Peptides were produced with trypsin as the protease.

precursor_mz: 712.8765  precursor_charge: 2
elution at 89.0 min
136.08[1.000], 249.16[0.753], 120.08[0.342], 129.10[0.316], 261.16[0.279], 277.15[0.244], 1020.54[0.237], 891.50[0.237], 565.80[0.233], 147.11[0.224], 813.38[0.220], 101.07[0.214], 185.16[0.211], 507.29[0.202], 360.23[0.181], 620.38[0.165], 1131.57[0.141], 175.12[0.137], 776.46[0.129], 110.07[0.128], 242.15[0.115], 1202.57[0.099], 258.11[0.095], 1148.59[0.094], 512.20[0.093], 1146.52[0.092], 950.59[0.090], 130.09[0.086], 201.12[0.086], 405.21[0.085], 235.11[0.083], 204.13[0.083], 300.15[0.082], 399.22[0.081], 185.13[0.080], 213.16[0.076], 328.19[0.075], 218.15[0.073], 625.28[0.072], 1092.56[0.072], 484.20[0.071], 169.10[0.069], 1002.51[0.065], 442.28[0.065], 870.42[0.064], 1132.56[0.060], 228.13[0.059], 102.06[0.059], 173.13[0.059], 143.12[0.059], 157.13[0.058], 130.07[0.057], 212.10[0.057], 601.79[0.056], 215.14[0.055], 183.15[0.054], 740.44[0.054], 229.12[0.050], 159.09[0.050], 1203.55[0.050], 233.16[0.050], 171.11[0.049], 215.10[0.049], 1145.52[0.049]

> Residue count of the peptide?
Peptide length = 13 residues.

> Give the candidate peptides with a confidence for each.
YLQEN[Deamidated]GVLFVGGK
Probability: 99%

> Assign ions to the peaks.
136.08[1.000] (immonium Y), 249.16[0.753] (a2+), 120.08[0.342] (immonium F), 129.10[0.316] (y1-H2O+), 261.16[0.279] (y3+), 277.15[0.244] (b2+), 1020.54[0.237] (y10+), 891.50[0.237] (y9+), 565.80[0.233] (y11-H2O++), 147.11[0.224] (y1+), 813.38[0.220] (?), 101.07[0.214] (immonium Q), 185.16[0.211] (int. VL-CO), 507.29[0.202] (y5+), 360.23[0.181] (y4+), 620.38[0.165] (y6+), 1131.57[0.141] (y11-NH3+), 175.12[0.137] (?), 776.46[0.129] (y8+), 110.07[0.128] (?), 242.15[0.115] (int. LQ), 1202.57[0.099] (?), 258.11[0.095] (int. QE), 1148.59[0.094] (y11+), 512.20[0.093] (?), 1146.52[0.092] (?), 950.59[0.090] (?), 130.09[0.086] (y1-NH3+), 201.12[0.086] (?), 405.21[0.085] (b3+), 235.11[0.083] (?), 204.13[0.083] (y2+), 300.15[0.082] (?), 399.22[0.081] (?), 185.13[0.080] (?), 213.16[0.076] (int. VL), 328.19[0.075] (?), 218.15[0.073] (?), 625.28[0.072] (?), 1092.56[0.072] (?), 484.20[0.071] (?), 169.10[0.069] (?), 1002.51[0.065] (y10-H2O+), 442.28[0.065] (?), 870.42[0.064] (?), 1132.56[0.060] (?), 228.13[0.059] (?), 102.06[0.059] (immonium E), 173.13[0.059] (?), 143.12[0.059] (?), 157.13[0.058] (?), 130.07[0.057] (?), 212.10[0.057] (?), 601.79[0.056] (?), 215.14[0.055] (?), 183.15[0.054] (?), 740.44[0.054] (?), 229.12[0.050] (?), 159.09[0.050] (?), 1203.55[0.050] (?), 233.16[0.050] (?), 171.11[0.049] (?), 215.10[0.049] (?), 1145.52[0.049] (?)

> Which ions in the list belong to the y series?
y1, y2, y3, y4, y5, y6, y8, y9, y10 and y11.